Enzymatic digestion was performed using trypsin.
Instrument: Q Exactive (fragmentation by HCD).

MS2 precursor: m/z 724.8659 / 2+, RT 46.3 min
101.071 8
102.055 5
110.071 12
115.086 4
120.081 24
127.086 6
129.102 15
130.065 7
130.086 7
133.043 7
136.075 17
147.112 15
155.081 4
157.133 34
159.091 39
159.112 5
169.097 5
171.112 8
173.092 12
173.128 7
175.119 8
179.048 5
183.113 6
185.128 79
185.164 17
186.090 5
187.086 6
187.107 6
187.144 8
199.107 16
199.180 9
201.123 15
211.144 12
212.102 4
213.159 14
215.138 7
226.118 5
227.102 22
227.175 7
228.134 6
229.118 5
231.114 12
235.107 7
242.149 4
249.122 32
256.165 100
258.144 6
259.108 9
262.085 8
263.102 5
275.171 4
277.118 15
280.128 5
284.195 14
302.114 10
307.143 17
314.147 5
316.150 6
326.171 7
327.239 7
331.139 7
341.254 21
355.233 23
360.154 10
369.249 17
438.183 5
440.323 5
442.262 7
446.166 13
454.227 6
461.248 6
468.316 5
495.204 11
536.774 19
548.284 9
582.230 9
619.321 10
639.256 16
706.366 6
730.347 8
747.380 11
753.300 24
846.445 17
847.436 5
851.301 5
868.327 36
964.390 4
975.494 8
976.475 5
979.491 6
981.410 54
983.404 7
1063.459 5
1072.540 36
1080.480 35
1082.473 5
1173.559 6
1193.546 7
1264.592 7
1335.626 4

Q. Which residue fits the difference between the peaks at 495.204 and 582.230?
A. Gap: 87.026 | Match: serine (S) | Residue mass: 87.032

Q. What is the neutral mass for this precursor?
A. Mass (neutral) 1447.717 Da, computed as (m/z − 1.00728) × 2.

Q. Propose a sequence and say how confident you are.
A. IAALVIDNGSGMC[+57.0215]K
Confidence: 99%
Also possible: none found

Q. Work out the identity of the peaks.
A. y(1)-H2O = 129.102, y(1)-NH3 = 130.086, imm. C(cam) = 133.043, y(1) = 147.112, a(2) = 157.133, b(2) = 185.128, b(3) = 256.165, int ALV = 284.195, y(2) = 307.143, a(4) = 341.254, int AALV = 355.233, b(4) = 369.249, y(3) = 438.183, a(5) = 440.323, b(5) = 468.316, y(4) = 495.204, y(5) = 582.230, y(6) = 639.256, y(7) = 753.300, y(8)-NH3 = 851.301, y(8) = 868.327, y(9)-NH3 = 964.390, y(9) = 981.410, y(10)-NH3 = 1063.459, y(10) = 1080.480, y(12) = 1264.592, y(13) = 1335.626

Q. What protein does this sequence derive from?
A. Actin, cytoplasmic 2 (ACTG1, P63261), residues 5 to 18.

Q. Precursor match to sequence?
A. Theoretical m/z 724.8654; mass error +0.6 ppm.